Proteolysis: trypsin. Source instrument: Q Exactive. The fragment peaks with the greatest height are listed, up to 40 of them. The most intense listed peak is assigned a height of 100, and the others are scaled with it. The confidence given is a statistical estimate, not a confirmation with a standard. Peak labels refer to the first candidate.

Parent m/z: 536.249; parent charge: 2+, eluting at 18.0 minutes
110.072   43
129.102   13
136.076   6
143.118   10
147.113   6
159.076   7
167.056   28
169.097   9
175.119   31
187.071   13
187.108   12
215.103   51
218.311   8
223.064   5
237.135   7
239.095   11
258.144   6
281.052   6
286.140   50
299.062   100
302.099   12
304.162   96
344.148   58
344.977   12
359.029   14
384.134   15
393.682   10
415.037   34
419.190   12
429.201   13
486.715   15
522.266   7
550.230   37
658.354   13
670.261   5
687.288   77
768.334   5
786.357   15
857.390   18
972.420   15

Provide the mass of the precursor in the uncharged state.
Take the m/z, subtract 1.00728, multiply what remains by 2, and you get 1070.483 Da.

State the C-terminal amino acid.
R, arginine.

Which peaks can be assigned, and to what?
Imm-H 110.072; internal DA-CO 159.076; y_1 175.119; internal DA 187.071; a_2 187.108; b_2 215.103; internal VH 237.135; a_3 258.144; b_3 286.140; y_2 304.162; y_5^2+ 344.148; internal HMD 384.134; y_6^2+ 393.682; y_3 419.190; y_7^2+ 429.201; y_8^2+ 486.715; b_5 522.266; y_4 550.230; y_5-NH3 670.261; y_5 687.288; b_7 768.334; y_6 786.357; y_7 857.390; y_8 972.420

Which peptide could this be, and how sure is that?
VDAVHMDER
Confidence: near certain, 99%